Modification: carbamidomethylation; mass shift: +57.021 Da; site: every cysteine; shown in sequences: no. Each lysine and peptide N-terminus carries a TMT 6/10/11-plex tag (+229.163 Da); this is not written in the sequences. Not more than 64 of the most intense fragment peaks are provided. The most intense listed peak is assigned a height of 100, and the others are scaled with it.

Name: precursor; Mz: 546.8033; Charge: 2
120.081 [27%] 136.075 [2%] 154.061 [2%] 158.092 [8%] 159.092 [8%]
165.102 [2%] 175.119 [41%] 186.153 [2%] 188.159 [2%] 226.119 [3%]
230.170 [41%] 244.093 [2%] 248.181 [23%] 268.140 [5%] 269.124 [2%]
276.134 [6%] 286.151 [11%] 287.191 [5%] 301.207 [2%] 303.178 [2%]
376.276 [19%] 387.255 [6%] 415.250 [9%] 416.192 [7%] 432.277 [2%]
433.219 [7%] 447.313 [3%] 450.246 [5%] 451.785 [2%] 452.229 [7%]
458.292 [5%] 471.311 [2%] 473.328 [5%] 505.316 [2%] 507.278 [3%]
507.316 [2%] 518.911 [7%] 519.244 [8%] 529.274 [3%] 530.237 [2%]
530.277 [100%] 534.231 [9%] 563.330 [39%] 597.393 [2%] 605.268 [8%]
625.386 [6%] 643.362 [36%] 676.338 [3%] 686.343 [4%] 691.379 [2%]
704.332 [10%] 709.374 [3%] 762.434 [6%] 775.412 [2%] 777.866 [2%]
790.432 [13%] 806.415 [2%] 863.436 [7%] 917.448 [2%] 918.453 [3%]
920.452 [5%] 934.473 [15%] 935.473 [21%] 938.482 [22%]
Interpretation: GQDIFQR (99%)
Share of listed intensity explained: 59% | Taxon: Homo sapiens | Precursor neutral mass: 1091.592 Da
Identified fragments: 120.081 imm(F), 158.092 y1-17, 175.119 y1, 230.170 intact tag, 244.093 int QD, 276.134 int FQ, 286.151 y2-17, 287.191 b1, 303.178 y2, 387.255 a2, 415.250 b2, 433.219 y3-17, 450.246 y3, 530.277 b3, 563.330 y4, 643.362 b4, 762.434 a5, 790.432 b5, 806.415 y6

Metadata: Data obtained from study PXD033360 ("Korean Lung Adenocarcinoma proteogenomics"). The sample under study is from Homo sapiens. Sample details: material: lung tissue; clinical group: never-smoker lung adenocarcinoma without EGFR or ALK alteration; extract: tryptic peptides, high-pH reversed-phase fraction, global proteome; fraction: 13. Proteolysis: trypsin. The fragmentation method was HCD, and the measurements were made on Q Exactive.